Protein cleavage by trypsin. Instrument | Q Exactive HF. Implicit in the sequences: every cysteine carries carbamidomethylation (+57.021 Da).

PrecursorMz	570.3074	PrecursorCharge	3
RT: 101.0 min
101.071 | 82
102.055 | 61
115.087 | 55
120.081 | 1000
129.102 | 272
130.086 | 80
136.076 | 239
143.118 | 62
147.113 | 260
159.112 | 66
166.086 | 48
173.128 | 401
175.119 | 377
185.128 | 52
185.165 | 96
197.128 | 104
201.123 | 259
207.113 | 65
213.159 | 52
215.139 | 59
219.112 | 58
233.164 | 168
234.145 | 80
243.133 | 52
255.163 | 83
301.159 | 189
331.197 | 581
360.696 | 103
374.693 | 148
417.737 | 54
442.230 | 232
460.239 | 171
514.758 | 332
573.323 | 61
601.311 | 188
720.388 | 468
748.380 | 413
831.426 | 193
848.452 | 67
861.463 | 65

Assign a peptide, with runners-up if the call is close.
TVRPM(ox)FLQFIEPSK
Certainty: 0.99

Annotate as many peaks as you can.
101.07 (immonium Q) | 102.06 (immonium E) | 120.08 (immonium F) | 129.10 (y1-18) | 130.09 (y1-17) | 147.11 (y1) | 173.13 (a2) | 201.12 (b2) | 215.14 (int IE-28) | 234.15 (y2) | 243.13 (int IE) | 301.16 (b5^2) | 331.20 (y3) | 360.70 (y6^2) | 374.69 (b6^2) | 442.23 (y4-18) | 460.24 (y4) | 573.32 (y5) | 601.31 (b5) | 720.39 (y6) | 748.38 (b6) | 831.43 (y7-17) | 848.45 (y7) | 861.46 (b7)

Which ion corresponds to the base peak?
m/z 120.081 corresponds to immonium F, i.e. the immonium ion of phenylalanine.